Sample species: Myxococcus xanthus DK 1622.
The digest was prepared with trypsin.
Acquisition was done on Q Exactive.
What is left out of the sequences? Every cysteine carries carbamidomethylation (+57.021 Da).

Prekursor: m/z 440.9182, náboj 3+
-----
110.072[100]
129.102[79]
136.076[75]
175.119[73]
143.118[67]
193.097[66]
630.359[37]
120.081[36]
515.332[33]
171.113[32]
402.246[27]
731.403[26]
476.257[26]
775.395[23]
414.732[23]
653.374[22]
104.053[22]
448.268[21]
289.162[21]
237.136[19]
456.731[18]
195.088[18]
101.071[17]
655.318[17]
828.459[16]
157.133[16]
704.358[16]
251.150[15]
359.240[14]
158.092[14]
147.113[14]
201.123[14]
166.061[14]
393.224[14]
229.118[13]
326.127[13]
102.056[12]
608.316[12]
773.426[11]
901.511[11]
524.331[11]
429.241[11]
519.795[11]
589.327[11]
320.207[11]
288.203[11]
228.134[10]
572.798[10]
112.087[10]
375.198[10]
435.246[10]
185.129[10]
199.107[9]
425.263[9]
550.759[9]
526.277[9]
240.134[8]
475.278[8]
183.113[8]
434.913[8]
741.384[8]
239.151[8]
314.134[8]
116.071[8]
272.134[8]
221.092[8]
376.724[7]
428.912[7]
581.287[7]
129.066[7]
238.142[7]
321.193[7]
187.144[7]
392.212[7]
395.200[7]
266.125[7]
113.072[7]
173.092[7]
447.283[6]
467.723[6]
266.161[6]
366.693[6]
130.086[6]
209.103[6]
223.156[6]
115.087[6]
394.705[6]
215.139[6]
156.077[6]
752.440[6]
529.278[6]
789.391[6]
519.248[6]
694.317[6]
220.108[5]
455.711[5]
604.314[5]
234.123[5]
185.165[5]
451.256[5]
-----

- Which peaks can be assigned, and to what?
  y1 +R = 175.119 | y2 +N = 289.162 | y3 +L = 402.246 | y4 +L = 515.332 | y5 +D = 630.359 | y6 +T = 731.403 | y7 +P = 828.459 | y7 2+ = 414.732 | y1-NH3 = 158.092 | y2-NH3 = 272.134 | b2-H2O = 239.151 | b2-NH3 = 240.134 | b2-H2O 2+ = 120.081 | b4-H2O = 475.278 | b4-H2O 2+ = 238.142 | b7-NH3 = 789.391 | b7-H2O 2+ = 394.705 | b7-NH3 2+ = 395.200 | a1 = 101.071 | precursor-H2O 3+ = 434.913 | precursor-NH3 3+ = 435.246 | int PTD = 314.134 | Imm-H = 110.072 | Imm-R-NH3 = 112.087

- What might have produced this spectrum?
  QKVHPTDLLNR, 0.99

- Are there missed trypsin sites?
  1, namely after K2.

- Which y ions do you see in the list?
  y1, y2, y3, y4, y5, y6 and y7.